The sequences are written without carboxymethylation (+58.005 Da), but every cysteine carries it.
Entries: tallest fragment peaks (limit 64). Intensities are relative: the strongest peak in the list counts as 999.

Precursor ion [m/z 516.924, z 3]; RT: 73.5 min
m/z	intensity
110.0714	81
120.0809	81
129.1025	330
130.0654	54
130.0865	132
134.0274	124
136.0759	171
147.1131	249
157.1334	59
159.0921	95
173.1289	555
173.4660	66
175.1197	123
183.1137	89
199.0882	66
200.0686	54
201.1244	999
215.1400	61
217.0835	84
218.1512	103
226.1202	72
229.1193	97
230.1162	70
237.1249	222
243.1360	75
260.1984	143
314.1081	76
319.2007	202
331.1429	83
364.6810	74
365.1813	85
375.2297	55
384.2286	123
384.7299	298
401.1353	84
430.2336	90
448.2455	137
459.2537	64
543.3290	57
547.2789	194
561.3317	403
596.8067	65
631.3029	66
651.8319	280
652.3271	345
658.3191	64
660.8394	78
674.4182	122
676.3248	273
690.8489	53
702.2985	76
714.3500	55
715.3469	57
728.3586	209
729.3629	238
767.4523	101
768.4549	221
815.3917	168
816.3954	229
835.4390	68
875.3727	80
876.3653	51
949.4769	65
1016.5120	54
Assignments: 147.11 -> y1 +K | 218.15 -> y2 +A | 319.20 -> y3 +T | 448.25 -> y4 +E | 561.33 -> y5 +L | 674.42 -> y6 +L | 835.44 -> y7 +C | 949.48 -> y8 +N | 596.81 -> y10²⁺ +DK | 660.84 -> y11²⁺ +Q | 229.12 -> b2 +DL | 714.35 -> b6 | 875.37 -> b7 +C | 129.10 -> y1-H2O | 130.09 -> y1-NH3 | 430.23 -> y4-H2O | 543.33 -> y5-H2O | 651.83 -> y11-H2O²⁺ | 652.33 -> y11-NH3²⁺ | 201.12 -> a2
Leading candidate: DLQDKNCLLETAK
Match confidence: 0.99
Other candidates: none
Explained intensity: 43% | Bonds covered: 10 of 12 | Observed mass: 1547.750 Da | Residues whose order the peaks leave open: D1-L2, D4-K5
Probably mixed in: SLDSESISPGDFHR, 3+, precursor 516.24. Ions: 175.12 -> y1 | 459.25 -> y3 | 631.30 -> y5 | 728.36 -> y6 | 815.39 -> y7

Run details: Sample origin: Homo sapiens. Proteins were proteolysed with trypsin. The data come from Orbitrap Fusion.